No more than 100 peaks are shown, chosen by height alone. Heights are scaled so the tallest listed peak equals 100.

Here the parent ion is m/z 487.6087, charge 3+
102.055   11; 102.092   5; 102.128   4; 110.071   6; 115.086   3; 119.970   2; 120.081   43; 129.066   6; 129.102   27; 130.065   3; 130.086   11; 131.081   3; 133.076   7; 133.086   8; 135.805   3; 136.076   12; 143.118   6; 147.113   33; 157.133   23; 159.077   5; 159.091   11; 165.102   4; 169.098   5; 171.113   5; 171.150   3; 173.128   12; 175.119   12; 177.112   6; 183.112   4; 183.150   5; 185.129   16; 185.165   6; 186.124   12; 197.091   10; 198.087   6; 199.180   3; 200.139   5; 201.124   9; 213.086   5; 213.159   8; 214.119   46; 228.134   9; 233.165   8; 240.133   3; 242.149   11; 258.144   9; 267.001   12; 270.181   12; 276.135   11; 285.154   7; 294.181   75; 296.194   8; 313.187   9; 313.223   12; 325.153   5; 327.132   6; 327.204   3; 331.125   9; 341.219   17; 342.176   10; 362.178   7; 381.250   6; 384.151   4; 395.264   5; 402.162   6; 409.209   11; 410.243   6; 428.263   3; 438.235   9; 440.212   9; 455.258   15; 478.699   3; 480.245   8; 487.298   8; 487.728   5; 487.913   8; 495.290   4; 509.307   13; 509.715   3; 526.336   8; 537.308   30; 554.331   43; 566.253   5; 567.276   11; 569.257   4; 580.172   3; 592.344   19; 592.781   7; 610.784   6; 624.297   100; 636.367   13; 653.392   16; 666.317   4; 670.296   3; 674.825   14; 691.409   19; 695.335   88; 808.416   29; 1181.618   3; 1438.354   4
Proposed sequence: VNVAGLVLAGSADFK
Estimated probability: 99%
Modifications: none | Chemical formula: C66H109N17O20 | Theoretical neutral mass: 1459.8035 Da | Precursor mass error: +0.5 ppm | Explained intensity: 64% | Observed mass: 1459.804 Da | Order not shown by the fragments: V1-N2, A4-L6
Peak annotations: 147.113 = y1; 294.181 = y2; 409.209 = y3; 480.245 = y4; 567.276 = y5; 624.297 = y6; 695.335 = y7; 808.416 = y8; 214.119 = b2; 313.187 = b3; 554.331 = b6; 653.392 = b7; 129.102 = y1-H2O; 130.086 = y1-NH3; 197.091 = b2-NH3; 537.308 = b6-NH3; 636.367 = b7-NH3; 186.124 = a2; 526.336 = a6; 129.066 = int. AG; 131.081 = int. SA-CO; 143.118 = int. VA-CO; 157.133 = int. LA-CO; 159.077 = int. SA; 171.113 = int. VA; 185.129 = int. LA; 185.165 = int. LV-CO; 213.159 = int. LV; 228.134 = int. VAG; 242.149 = int. AGL; 270.181 = int. GLV; 285.154 = int. NVA; 331.125 = int. GSAD; 341.219 = int. VAGL; 342.176 = int. NVAG; 120.081 = immonium F

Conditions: Taxonomy: Danio rerio. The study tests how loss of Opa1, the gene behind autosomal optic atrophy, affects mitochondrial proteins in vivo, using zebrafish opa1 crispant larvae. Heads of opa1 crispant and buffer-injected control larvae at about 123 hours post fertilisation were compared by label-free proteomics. Proteins were cut into peptides with trypsin. MS instrument: Q Exactive. Multiply charged fragments may be listed at their singly charged m/z, since the data were charge-deconvoluted.